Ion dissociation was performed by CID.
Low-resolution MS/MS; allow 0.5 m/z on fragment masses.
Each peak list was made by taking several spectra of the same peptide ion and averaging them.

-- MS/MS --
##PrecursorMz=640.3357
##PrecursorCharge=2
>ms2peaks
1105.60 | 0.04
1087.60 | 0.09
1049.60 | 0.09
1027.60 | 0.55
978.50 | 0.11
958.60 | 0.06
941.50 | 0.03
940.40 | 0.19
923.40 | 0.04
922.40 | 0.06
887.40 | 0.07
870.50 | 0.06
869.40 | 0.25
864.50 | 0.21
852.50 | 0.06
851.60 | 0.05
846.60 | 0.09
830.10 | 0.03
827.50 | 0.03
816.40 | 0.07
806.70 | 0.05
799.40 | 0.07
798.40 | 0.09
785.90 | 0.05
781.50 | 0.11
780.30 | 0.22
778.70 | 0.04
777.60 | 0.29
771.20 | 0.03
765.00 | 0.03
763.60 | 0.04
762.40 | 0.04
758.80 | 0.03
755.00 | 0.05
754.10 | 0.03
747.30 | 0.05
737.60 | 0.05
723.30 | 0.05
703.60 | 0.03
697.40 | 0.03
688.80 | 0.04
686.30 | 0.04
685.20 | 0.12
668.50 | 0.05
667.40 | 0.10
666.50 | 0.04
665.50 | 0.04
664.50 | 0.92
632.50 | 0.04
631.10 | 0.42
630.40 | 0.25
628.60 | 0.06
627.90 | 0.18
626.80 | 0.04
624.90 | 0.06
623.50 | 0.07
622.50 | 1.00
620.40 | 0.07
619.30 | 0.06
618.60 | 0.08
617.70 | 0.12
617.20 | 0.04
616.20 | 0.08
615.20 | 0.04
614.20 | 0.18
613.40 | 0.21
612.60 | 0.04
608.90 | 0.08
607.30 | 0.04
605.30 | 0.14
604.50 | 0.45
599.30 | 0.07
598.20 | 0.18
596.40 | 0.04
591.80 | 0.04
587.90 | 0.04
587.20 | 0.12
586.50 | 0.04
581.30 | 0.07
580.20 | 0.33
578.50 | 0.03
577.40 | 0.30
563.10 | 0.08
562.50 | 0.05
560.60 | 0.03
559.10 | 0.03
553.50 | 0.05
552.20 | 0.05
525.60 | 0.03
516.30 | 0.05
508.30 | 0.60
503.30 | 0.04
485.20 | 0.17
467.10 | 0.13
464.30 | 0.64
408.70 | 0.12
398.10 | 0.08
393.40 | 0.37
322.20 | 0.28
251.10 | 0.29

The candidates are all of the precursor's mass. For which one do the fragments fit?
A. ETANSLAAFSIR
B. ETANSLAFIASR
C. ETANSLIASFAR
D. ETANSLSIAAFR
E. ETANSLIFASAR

Which one? D, ETANSLSIAAFR. b and y ion matches: 10 for A, 9 for B, 11 for C, 17 for D and 9 for E.

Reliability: 99%
Marked peaks:
322.20  y2
393.40  y3
464.30  y4
485.20  b5-H2O
503.30  b5
577.40  y5
578.50  y5 13C
616.20  b6
617.20  b6 13C
631.10  precursor-H2O(2+)
664.50  y6
665.50  y6 13C
777.60  y7
778.70  y7 13C
798.40  b8-H2O
816.40  b8
846.60  y8-H2O
864.50  y8
869.40  b9-H2O
887.40  b9
958.60  b10
978.50  y9
1049.60  y10
1087.60  b11-H2O
1105.60  b11